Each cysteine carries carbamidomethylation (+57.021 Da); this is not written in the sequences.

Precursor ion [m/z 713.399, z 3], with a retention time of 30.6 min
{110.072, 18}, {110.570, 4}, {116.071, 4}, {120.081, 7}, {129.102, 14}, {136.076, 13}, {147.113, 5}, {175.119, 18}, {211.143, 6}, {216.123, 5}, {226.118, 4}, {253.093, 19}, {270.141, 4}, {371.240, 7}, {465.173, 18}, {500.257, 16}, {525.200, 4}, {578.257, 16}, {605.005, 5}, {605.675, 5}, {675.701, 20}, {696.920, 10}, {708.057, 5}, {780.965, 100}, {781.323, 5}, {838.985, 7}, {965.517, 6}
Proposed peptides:
- IPDHDPAPNVTVLLREPVR (fairly confident, 90%)
Modified residues: none | Molecular formula: C95H156N28O28 | Intensity explained: 69% | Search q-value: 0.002 | Protein match: Ribosome-binding protein 1 (RRBP1, Q9P2E9) | Residues: 83-101 | Species: Homo sapiens | Precursor neutral mass: 2137.175 Da
Assigned peaks: 175.119 y1; 371.240 y3; 696.920 y12++; 780.965 y14++; 605.005 y16+++; 675.701 y18+++; 211.143 b2; 578.257 b5; 253.093 int. DH; 465.173 int. PDHD; 110.072 Imm-H

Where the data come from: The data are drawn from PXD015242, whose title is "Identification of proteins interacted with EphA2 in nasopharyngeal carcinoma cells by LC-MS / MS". Species sampled: Homo sapiens. Sample conditions: strain: 5-8F nasopharyngeal carcinoma cell line; material: cell lysate; health: nasopharyngeal carcinoma; extract: anti-EphA2 co-immunoprecipitate, SDS-PAGE in-gel tryptic digest. Proteolysis: trypsin. Fragmentation was carried out by HCD, with Q Exactive as the instrument.